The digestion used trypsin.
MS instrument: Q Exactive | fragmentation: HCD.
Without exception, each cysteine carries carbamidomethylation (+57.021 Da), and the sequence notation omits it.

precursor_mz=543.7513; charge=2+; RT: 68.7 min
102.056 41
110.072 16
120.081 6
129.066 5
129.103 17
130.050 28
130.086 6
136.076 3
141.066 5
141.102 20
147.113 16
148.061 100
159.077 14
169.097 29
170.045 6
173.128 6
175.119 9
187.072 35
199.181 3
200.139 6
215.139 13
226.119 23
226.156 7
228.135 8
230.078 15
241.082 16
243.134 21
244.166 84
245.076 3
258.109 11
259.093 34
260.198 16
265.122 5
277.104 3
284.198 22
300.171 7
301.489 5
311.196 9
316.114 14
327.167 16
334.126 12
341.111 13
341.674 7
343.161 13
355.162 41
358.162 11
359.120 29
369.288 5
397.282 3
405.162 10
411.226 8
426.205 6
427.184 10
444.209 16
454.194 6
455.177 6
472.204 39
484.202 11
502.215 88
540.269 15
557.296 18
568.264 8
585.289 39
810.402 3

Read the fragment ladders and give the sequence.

Neutral mass 1085.488 Da (precursor m/z 543.7513, 2+).

Stepping through the y ions from the C-terminus, beginning from water plus a proton (19.018):
y1 148.061: +129.043 = E
y2 277.104: +129.043 = E
y3 334.126: +57.022 = G
y4 405.162: +71.036 = A
y5 502.215: +97.053 = P
Remaining mass between the last y ion and MH+: 584.28 = an open gap

b ladder (N-terminus first), start = proton (1.007):
b2 243.134: +242.127 = a gap that could be E + L/I, or K + N
b3 358.162: +115.028 = D
b4 472.204: +114.042 = N
b5 585.289: +113.085 = L/I
b ion 810.402: +225.113 = a gap that could be P + Q
Difference between MH+ less water and the last b ion: 258.08 = tentatively E + E

Together the steps give [242.127]DNLPAGEE, with each open stretch written as its mass. Leu and Ile weigh the same, so both are written L.

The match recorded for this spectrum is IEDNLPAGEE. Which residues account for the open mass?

242.127: IE, 242.127 by calculation
Peptide mass: 1085.488 Da (calculated).

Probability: 99%
Peak annotations: E immonium 102.06, int(AG) 129.07, y1-H2O 130.05, int(PA-CO) 141.10, y1 148.06, int(GE-CO) 159.08, int(PA) 169.10, int(GE) 187.07, int(NL-CO) 200.14, a2 215.14, int(PAG) 226.12, int(NL) 228.14, int(DN) 230.08, b2 243.13, int(ED) 245.08, int(AGE) 258.11, y2-H2O 259.09, y2 277.10, y3-H2O 316.11, y3 334.13, int(EDN-H2O) 341.11, int(DNL) 343.16, int(PAGE) 355.16, b3 358.16, int(EDN) 359.12, y4 405.16, a4 444.21, b4-H2O 454.19, b4-NH3 455.18, b4 472.20, y5-H2O 484.20, y5 502.22, a5 557.30, b5-NH3 568.26, b5 585.29, b8 810.40